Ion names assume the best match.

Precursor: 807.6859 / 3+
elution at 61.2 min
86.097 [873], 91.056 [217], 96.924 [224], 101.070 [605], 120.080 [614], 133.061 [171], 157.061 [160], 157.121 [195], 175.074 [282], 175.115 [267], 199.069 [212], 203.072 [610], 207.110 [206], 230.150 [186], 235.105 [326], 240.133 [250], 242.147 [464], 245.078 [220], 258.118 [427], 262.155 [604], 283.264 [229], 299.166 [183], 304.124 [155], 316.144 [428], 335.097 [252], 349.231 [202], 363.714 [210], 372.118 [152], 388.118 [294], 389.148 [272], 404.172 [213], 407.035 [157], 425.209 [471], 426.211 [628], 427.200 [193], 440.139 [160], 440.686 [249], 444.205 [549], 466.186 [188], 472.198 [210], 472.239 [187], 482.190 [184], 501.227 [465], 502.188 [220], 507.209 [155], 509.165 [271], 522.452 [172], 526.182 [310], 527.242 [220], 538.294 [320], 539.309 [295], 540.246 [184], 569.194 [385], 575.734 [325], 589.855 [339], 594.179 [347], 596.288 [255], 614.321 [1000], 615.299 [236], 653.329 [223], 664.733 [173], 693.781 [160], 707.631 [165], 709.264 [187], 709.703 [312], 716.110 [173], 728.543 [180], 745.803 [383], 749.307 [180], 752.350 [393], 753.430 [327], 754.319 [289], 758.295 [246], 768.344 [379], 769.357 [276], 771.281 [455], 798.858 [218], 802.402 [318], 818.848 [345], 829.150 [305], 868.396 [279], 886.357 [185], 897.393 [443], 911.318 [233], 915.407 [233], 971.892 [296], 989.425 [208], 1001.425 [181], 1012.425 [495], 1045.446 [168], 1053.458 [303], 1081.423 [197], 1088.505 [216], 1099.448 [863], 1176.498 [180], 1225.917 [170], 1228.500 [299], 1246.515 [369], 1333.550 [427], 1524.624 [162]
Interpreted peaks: y2 (262.155); y3 (425.209); y4 (538.294); y5 (653.329); y6 (768.344); y7 (897.393); y8 (1012.425); y9 (1099.448); y10 (1246.515); y11 (1333.550); y13^2 (754.319); y18^2 (989.425); y19^2 (1053.458); b4 (444.205); b5 (501.227); b6 (614.321); b11 (1088.505); b15 (1524.624); y7-NH3^2 (440.686); y9-H2O (1081.423); y10-H2O (1228.500); y13-NH3^2 (745.803); a2 (175.074); internal DDLY (507.209); imm(L/I) (86.097); imm(Q) (101.070); imm(F) (120.080)
Assignment: SDLQGLGDQSSSFSDEDDLYSR
Chance of being right: 99%
Mods: none; Calculated monoisotopic mass: 2420.0252 Da; Matched intensity: 38%; Protein match: 26S protease regulatory subunit 6B-like protein (L484_018812, W9R6T4)

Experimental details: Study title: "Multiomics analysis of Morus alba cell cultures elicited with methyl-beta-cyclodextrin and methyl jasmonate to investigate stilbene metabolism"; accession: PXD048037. Origin (species): Morus alba. Sample conditions: material: suspension culture cells; extract: total protein, phenol extraction, tryptic digest. The proteins were cleaved with trypsin. Acquired on 6550 iFunnel Q-TOF LC/MS with CID.